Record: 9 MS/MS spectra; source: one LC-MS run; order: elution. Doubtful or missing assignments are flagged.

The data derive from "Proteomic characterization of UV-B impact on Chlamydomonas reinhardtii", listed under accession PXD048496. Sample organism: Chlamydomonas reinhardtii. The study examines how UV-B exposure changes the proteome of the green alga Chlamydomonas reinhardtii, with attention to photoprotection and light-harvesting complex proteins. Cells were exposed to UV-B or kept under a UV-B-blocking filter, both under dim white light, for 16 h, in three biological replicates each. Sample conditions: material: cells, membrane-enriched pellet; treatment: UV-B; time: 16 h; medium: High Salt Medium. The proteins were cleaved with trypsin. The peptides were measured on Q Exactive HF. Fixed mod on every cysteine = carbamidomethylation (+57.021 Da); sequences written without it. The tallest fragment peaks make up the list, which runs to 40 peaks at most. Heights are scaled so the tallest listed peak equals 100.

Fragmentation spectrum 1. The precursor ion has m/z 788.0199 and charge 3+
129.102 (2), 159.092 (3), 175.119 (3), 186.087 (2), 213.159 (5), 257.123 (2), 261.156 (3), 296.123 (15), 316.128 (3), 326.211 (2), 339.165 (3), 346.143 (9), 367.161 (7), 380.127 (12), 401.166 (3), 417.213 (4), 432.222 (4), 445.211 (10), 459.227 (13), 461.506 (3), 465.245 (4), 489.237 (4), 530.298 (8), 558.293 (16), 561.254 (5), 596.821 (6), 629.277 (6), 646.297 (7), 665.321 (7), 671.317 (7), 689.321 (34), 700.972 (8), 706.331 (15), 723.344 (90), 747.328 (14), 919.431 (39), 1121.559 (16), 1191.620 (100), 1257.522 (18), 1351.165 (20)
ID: IGEVHEGTATM[Oxidation]DWMVQEQER (confidence 0.90)
Bonds covered: 7 of 19
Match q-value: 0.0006
Observed mass: 2361.038 Da
Interpreted peaks: Imm-W (159.092); y1 (175.119); y3 (432.222); b10-H2O++ (489.237); y4 (561.254); b12++ (629.277); b6 (665.321); y5-H2O (671.317); y5 (689.321); y7 (919.431); b12 (1257.522)

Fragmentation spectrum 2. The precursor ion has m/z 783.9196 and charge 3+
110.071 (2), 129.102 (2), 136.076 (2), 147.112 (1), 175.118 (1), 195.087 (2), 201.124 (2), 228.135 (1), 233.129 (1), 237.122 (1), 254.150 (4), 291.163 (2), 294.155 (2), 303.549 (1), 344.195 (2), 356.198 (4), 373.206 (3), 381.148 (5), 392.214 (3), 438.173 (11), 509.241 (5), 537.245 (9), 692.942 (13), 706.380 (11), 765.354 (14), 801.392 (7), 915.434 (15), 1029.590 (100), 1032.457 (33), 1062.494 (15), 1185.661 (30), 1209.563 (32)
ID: unassigned
Observed mass: 2348.737 Da

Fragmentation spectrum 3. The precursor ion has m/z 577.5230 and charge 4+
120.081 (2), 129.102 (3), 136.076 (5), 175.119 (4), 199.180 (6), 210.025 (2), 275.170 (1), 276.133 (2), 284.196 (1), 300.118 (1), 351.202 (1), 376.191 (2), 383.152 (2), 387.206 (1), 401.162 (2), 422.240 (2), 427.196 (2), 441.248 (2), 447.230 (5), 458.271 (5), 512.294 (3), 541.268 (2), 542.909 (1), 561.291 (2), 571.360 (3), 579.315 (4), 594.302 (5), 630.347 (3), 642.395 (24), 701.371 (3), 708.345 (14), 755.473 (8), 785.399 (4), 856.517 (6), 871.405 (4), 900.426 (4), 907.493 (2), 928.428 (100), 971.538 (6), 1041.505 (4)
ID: not identified
Observed mass: 2306.063 Da
A peptide near this m/z would explain some peaks: SPDTIAIPSVR [z=2] - y1 (175.119); b3 (300.118); y4 (458.271); y5 (571.360); y6 (642.395); y7 (755.473)

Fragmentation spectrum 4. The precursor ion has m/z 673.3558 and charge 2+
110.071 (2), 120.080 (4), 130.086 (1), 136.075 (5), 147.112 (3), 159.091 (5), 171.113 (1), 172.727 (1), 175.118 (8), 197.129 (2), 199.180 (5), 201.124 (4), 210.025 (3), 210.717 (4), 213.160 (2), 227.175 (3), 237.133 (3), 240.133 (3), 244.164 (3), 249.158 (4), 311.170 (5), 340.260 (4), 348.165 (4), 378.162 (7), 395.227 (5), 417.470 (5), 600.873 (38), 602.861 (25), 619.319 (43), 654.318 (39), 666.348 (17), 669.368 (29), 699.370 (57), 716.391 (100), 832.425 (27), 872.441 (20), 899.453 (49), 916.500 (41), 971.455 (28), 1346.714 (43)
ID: no confident match
Observed mass: 1344.697 Da

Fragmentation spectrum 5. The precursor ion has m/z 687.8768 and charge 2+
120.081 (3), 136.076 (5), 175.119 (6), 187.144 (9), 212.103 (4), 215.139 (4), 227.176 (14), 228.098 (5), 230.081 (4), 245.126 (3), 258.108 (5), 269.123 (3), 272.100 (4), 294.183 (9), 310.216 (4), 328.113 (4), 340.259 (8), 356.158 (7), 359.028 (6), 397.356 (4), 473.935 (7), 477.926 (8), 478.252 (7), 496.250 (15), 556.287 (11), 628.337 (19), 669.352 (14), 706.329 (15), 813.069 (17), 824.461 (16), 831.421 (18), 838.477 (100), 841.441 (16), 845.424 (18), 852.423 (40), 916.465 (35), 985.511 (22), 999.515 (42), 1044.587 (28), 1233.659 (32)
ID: IIYM[Oxidation]PLPDALGR (confidence 0.90)
Bonds covered: 5 of 11
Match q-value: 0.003
Observed mass: 1373.739 Da
Interpreted peaks: Imm-Y (136.076); y1 (175.119); b2 (227.176); y6 (628.337); y8 (838.477); y9 (985.511)

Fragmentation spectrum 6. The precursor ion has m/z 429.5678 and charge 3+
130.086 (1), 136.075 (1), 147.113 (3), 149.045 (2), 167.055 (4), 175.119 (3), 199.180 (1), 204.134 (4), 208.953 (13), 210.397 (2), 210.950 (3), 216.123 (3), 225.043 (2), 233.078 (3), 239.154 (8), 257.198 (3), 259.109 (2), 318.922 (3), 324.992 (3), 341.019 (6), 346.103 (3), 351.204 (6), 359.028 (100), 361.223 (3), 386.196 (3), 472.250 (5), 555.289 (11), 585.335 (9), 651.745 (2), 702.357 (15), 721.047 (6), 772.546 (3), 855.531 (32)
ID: KGSAQIFGFFGK (confidence 0.99)
Bonds covered: 6 of 11
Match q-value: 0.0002
Observed mass: 1285.682 Da
Interpreted peaks: y1-NH3 (130.086); y1 (147.113); y2 (204.134); y3 (351.204); b5 (472.250); y5 (555.289); b6 (585.335); y6 (702.357)

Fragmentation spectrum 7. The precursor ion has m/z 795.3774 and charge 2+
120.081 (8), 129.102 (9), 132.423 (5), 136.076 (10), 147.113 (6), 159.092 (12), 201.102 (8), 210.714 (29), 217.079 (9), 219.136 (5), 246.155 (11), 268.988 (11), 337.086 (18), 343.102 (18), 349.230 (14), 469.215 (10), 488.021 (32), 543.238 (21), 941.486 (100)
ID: unknown
Observed mass: 1588.740 Da

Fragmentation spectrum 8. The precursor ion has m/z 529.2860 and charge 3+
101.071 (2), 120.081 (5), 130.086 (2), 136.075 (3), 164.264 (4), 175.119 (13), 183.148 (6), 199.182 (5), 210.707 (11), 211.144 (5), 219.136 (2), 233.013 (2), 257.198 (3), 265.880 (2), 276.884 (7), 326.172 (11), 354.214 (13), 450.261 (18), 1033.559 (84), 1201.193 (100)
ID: no confident match
Observed mass: 1584.836 Da

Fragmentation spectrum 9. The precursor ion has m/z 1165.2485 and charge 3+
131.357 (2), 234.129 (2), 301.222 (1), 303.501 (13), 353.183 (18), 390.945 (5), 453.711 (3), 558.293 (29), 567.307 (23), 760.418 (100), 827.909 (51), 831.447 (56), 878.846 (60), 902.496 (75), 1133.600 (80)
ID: EALGPVPFLAEPTEDEAAAPAAGSSAAAAAPTATVGSK (confidence 0.60)
Observed mass: 3492.724 Da
Interpreted peaks: b4-H2O (353.183); internal PFLAE (558.293); b6 (567.307); y8 (760.418); y9 (831.447); y10 (902.496)